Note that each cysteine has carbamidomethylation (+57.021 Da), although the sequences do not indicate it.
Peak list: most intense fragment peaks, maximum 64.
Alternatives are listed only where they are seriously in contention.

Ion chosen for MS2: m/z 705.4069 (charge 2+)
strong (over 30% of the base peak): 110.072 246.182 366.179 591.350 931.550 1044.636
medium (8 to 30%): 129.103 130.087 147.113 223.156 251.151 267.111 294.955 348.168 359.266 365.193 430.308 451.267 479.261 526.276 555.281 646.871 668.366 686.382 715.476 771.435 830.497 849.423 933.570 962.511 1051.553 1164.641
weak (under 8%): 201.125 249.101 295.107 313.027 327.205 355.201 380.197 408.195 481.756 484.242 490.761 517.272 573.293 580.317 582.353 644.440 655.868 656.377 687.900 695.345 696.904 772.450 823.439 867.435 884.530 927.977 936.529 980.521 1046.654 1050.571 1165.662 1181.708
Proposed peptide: VQ(+0.98)HITDATLAIVK (almost certain, 99%)
Calculated mass: 1408.7926 Da
Precursor mass error: +4.7 ppm
Cleavages seen: 12 of 12
Taxon: Homo sapiens
Precursor neutral mass: 1408.799 Da
Order taken from the database: none
Identified fragments:
147.113	y1
246.182	y2
359.266	y3
430.308	y4
644.440	y6
715.476	y7
830.497	y8
931.550	y9
1044.636	y10
1181.708	y11
591.350	y11^2
655.868	y12^2
366.179	b3
479.261	b4
580.317	b5
695.345	b6
348.168	b6^2
867.435	b8
980.521	b9
490.761	b9^2
1051.553	b10
526.276	b10^2
1164.641	b11
129.103	y1-H2O
130.087	y1-NH3
582.353	y11-H2O^2
646.871	y12-H2O^2
849.423	b8-H2O
962.511	b9-H2O
481.756	b9-H2O^2
517.272	b10-H2O^2
201.125	a2
451.267	a4
696.904	p-NH3^2
223.156	int. HI-CO
251.151	int. HI
267.111	int. Q(+0.98)H
380.197	int. Q(+0.98)HI
110.072	imm. H

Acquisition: The sample originates from Homo sapiens. Proteins were proteolysed with trypsin. Fragmentation type: HCD.